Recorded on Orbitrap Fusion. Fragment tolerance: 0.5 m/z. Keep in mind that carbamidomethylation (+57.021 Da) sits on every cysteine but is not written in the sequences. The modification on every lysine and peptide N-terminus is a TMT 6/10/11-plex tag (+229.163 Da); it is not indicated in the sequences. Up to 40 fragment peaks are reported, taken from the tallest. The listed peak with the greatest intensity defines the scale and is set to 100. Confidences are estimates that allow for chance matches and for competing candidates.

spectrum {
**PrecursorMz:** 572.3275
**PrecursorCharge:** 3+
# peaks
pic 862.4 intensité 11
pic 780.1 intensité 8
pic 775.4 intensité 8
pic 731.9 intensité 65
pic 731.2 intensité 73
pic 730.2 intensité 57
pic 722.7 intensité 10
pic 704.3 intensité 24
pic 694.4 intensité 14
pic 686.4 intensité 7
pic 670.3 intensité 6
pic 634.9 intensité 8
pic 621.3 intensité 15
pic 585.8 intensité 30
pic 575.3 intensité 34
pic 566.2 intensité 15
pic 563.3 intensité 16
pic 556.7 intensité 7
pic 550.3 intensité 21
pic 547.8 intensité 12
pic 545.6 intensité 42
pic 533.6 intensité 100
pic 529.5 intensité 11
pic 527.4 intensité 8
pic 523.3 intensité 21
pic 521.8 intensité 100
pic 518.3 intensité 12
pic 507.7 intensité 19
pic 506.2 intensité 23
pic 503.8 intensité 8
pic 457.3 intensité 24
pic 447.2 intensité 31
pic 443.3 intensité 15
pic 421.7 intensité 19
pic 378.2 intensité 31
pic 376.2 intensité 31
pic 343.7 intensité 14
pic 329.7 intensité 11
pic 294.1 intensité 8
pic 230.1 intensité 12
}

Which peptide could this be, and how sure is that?
1. KVS[Phospho]SAEGAAK - 90%
2. KVSS[Phospho]AEGAAK - 10%
Positional isomers that this scan does not fully resolve.

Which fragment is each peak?
b1^2 = 294.1; b2^2 or y5-18^2 = 343.7; y1 = 376.2; b3-98^2 = 378.2; b4-98^2 = 421.7; y2 = 447.2; b5-98^2 = 457.3; b5^2 or y8-18^2 = 506.2; y3 = 518.3; b6-98^2 = 521.8; b7-98^2 = 550.3; y4 = 575.3; b8-98^2 = 585.8; b9-98^2 = 621.3; b8^2 = 634.9; b9^2 = 670.3; b2 = 686.4; y5 = 704.3; y6 = 775.4; y7 = 862.4

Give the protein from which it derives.
Non-histone chromosomal protein HMG-14 (HMGN1, P05114), residues 5 to 14.

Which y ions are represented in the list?
y1, y2, y3, y4, y5, y6 and y7.